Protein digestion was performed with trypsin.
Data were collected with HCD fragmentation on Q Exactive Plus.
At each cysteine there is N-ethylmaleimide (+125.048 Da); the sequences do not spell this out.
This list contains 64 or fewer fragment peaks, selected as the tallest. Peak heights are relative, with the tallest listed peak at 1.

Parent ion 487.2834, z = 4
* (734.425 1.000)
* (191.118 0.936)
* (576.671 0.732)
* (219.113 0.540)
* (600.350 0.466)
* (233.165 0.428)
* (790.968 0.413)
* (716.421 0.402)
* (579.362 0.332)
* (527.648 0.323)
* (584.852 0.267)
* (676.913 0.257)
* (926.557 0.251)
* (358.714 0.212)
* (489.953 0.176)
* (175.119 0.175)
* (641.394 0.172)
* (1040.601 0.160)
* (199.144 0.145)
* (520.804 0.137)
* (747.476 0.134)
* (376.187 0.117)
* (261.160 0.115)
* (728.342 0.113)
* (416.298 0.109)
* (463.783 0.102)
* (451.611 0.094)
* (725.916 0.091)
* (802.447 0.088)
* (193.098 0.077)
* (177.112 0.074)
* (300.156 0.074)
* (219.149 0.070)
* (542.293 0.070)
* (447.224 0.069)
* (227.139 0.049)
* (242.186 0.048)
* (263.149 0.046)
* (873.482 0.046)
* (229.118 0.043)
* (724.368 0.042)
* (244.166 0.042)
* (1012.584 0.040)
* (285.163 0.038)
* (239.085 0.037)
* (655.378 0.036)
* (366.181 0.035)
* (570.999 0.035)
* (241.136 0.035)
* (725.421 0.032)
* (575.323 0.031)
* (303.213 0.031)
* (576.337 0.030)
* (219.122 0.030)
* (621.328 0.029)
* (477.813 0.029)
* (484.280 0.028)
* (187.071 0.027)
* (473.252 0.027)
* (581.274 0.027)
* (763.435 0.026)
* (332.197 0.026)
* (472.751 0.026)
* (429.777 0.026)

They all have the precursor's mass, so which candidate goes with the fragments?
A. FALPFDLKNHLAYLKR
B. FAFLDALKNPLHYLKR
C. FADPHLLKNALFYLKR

FAFLDALKNPLHYLKR, choice B. b and y ions with a match: 8 for A, 22 for B and 7 for C.

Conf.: secure
Fragment assignments: y1 175.119, int DA 187.071, a2 191.118, b2 219.113, int LD 229.118, int FL-CO 233.165, int LK 242.186, int FL 261.160, int LDA 300.156, y2 303.213, int AFL 332.197, y5++ 358.714, b3 366.181, int FLD 376.187, y3 416.298, int AFLD 447.224, y11+++ 451.611, y7++ 463.783, y12+++ 489.953, y8++ 520.804, y13+++ 527.648, y9-NH3++ 576.337, y14+++ 576.671, y4 579.362, y9++ 584.852, y15+++ 600.350, y10++ 641.394, y11++ 676.913, y5 716.421, y12-H2O++ 725.421, y12-NH3++ 725.916, y12++ 734.425, y13++ 790.968, y7 926.557, y8 1040.601